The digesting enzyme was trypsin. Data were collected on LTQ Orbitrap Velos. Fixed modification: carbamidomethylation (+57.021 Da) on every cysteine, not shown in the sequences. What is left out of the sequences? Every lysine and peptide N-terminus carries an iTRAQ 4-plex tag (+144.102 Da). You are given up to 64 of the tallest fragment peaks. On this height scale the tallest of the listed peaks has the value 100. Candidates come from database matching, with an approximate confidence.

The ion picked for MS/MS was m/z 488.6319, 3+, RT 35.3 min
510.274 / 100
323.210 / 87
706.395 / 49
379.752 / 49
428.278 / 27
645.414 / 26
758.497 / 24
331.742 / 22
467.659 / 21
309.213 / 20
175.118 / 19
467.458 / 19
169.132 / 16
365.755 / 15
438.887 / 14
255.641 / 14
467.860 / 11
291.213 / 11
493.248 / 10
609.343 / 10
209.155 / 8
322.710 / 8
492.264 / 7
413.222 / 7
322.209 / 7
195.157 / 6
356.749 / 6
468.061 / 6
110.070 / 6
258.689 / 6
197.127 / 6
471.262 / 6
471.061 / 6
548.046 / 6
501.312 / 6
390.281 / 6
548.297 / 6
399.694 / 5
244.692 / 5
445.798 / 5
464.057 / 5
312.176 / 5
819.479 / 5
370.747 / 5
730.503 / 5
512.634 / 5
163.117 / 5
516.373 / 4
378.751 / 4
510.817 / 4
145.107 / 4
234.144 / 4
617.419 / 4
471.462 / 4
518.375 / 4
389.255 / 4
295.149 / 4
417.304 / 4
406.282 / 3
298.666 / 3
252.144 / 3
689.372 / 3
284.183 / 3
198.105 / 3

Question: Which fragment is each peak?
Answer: [(175.12, "y1 +R"), (312.18, "y2 +H"), (413.22, "y3 +T"), (510.27, "y4 +P"), (255.64, "y4^2"), (609.34, "y5 +V"), (706.40, "y6 +P"), (819.48, "y7 +L"), (417.30, "b1 +K"), (209.16, "b1^2"), (516.37, "b2 +V"), (258.69, "b2^2"), (645.41, "b3 +E"), (323.21, "b3^2"), (758.50, "b4 +L"), (379.75, "b4^2"), (428.28, "b5^2 +P"), (295.15, "y2-NH3"), (492.26, "y4-H2O"), (493.25, "y4-NH3"), (689.37, "y6-NH3"), (370.75, "b4-H2O^2"), (617.42, "a3"), (730.50, "a4"), (169.13, "int. PV-CO"), (197.13, "int. PV"), (110.07, "imm. H"), (145.11, "intact tag")]

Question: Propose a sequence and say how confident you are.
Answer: KVELPVPTHR (99%)

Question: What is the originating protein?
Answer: Large ribosomal subunit protein uL4m (MRPL4, Q9BYD3), residues 50 to 59.

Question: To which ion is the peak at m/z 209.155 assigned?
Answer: The peak at m/z 209.155 is b1^2: the first residue (K), charge 2+.